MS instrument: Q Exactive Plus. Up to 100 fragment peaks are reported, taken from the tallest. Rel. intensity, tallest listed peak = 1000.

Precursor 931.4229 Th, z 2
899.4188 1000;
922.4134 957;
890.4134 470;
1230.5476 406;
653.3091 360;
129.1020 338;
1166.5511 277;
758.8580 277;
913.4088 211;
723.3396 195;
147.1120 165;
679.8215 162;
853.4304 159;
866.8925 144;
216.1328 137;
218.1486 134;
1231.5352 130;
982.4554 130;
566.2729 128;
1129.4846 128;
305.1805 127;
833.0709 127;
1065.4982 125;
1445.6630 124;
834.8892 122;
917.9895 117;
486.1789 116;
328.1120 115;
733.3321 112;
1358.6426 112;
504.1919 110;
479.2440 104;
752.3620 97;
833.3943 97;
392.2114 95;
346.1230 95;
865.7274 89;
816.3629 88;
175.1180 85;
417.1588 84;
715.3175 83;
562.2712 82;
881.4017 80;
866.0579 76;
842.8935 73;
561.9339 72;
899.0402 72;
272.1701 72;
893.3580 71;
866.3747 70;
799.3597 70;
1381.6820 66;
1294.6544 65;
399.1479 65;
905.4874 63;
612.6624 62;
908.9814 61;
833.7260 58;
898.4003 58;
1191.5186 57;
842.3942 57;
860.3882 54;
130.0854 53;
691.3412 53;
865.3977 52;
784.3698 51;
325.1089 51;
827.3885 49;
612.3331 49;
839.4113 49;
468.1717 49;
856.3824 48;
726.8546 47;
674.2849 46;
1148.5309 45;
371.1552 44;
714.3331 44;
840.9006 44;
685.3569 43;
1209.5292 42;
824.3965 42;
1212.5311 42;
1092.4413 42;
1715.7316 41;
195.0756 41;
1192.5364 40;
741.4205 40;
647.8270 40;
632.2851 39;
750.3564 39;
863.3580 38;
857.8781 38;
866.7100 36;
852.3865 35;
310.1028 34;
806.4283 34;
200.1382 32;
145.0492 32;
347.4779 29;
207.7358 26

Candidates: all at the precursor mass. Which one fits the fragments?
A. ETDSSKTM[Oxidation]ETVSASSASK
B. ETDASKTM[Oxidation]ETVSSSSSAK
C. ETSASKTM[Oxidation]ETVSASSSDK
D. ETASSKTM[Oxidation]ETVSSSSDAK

Option B: ETDASKTM[Oxidation]ETVSSSSSAK.

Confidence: 99%
Interpreted peaks: p-CH4SO²⁺ = 899.4188, p-H2O²⁺ = 922.4134, y12 = 1230.5476, y7 = 653.3091, y1-H2O = 129.1020, y12-CH4SO = 1166.5511, y15²⁺ = 758.8580, y14²⁺ = 723.3396, y1 = 147.1120, y13²⁺ = 679.8215, y9 = 853.4304, y17²⁺ = 866.8925, int. SK = 216.1328, y2 = 218.1486, y12 iso1 = 1231.5352, y10 = 982.4554, y6 = 566.2729, y11 = 1129.4846, y3 = 305.1805, y11-CH4SO = 1065.4982, y14 = 1445.6630, y17-CH4SO²⁺ = 834.8892, b5-H2O = 486.1789, b3-H2O = 328.1120, b7 = 733.3321, y13 = 1358.6426, b5 = 504.1919, y5 = 479.2440, y4 = 392.2114, b3 = 346.1230, y16²⁺ = 816.3629, b4 = 417.1588, b7-H2O = 715.3175, y14-CH4SO = 1381.6820, y13-CH4SO = 1294.6544, b4-H2O = 399.1479, b11-H2O = 1191.5186, y1-NH3 = 130.0854, y14-CH4SO²⁺ = 691.3412, y16-CH4SO²⁺ = 784.3698, y15-CH4SO²⁺ = 726.8546, y14-H2O²⁺ = 714.3331, b11 = 1209.5292, y12-H2O = 1212.5311, b10-H2O = 1092.4413, b17 = 1715.7316, b11-H2O iso1 = 1192.5364, y13-CH4SO²⁺ = 647.8270, b6 = 632.2851, y17-H2O²⁺ = 857.8781, y2-H2O = 200.1382